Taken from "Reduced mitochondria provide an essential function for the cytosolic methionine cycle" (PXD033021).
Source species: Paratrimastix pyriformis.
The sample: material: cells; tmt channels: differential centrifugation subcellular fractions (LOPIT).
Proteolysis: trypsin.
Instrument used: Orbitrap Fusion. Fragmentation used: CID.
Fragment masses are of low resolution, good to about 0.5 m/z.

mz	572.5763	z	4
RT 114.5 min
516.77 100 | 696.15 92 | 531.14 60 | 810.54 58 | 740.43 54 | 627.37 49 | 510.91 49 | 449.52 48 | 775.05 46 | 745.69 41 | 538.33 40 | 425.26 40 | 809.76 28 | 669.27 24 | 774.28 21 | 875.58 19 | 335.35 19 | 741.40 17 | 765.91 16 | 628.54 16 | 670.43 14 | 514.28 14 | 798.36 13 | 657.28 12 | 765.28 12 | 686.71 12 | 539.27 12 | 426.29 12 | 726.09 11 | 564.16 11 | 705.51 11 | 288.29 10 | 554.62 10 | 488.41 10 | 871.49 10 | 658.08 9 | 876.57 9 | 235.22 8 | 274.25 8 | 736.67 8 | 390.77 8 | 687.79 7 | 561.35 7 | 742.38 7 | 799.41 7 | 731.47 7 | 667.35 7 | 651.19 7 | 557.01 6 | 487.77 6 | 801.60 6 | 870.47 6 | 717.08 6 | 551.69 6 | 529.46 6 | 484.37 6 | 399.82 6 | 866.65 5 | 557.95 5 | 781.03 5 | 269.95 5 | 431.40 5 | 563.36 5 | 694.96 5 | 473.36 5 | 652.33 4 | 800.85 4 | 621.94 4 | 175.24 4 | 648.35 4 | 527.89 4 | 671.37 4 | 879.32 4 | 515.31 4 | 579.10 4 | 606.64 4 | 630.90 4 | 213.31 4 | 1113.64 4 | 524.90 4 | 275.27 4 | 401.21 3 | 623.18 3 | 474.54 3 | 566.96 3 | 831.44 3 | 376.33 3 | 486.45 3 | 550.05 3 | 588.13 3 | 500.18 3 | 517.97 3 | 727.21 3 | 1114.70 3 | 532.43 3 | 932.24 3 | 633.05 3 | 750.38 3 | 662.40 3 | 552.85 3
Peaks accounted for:
* 175.24 = y_1 +R
* 288.29 = y_2 +L
* 425.26 = y_3 +H
* 538.33 = y_4 +L
* 669.27 = y_5 +M
* 335.35 = y_5^2
* 798.36 = y_6 +E
* 449.52 = y_7^2 +V
* 1113.64 = y_9 +TD
* 657.28 = y_11^2 +TV
* 726.09 = y_12^2 +H
* 774.28 = y_13^2 +P
* 516.77 = y_13^3
* 554.62 = y_14^3 +L
* 401.21 = b_2 +(tmt)-NG
* 514.28 = b_3 +L
* 627.37 = b_4 +L
* 740.43 = b_5 +L
* 696.15 = b_11^2
* 745.69 = b_12^2 +V
* 809.76 = b_13^2 +E
* 875.58 = b_14^2 +M
* 426.29 = y_3 isotope
* 515.31 = b_3 isotope
* 539.27 = y_4 isotope
* 628.54 = b_4 isotope
* 670.43 = y_5 isotope
* 741.40 = b_5 isotope
* 799.41 = y_6 isotope
* 1114.70 = y_9 isotope
Candidate: (tmt)-NGLLLPHTVTDVEMLHLR (99%)
Chemical formula: C99[13C]4H172N27[15N]O28S | Intensity explained: 56% | Cleavages seen: 14 of 17 | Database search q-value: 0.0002 | Protein's organism: Paratrimastix pyriformis | Neutral mass: 2286.276 Da